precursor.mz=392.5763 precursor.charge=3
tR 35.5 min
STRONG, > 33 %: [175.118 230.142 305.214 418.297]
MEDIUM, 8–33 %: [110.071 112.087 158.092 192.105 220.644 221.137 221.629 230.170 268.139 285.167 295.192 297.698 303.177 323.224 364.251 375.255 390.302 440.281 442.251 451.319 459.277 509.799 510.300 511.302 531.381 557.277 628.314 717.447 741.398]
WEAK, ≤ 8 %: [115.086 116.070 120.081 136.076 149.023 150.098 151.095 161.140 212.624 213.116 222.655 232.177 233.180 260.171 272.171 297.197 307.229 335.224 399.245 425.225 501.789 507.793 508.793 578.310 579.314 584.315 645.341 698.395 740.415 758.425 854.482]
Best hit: (+304.21)-LLADQRR
Est. probability: 0.90
Modified residues: a TMTpro tag on the N-terminus | Formula: C44[13C]7H91N15[15N]2O14 | Precursor error: -3.1 ppm | Bonds covered: 5 of 6 | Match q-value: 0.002 | Protein: Sorbin and SH3 domain-containing protein 1 (SORBS1, Q9BX66) | Stretches of unproven order: Q5-R6
Peak annotations: 112.087: immonium R-NH3; 158.092: y1-NH3; 175.118: y1; 192.105: y4³⁺; 221.629: y3-NH3²⁺; 230.142: y3²⁺; 285.167: int QR; 305.214: intact tag; 390.302: a1; 418.297: b1; 442.251: y3-NH3; 459.277: y3; 531.381: b2; 557.277: y4-NH3; 628.314: y5-NH3; 645.341: y5; 717.447: b4; 740.415: y6-H2O; 741.398: y6-NH3; 758.425: y6

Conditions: Sample: Homo sapiens. The peptides come from proteins digested with trypsin. The measurements used Orbitrap Exploris 480 as the mass spectrometer and HCD for fragmentation.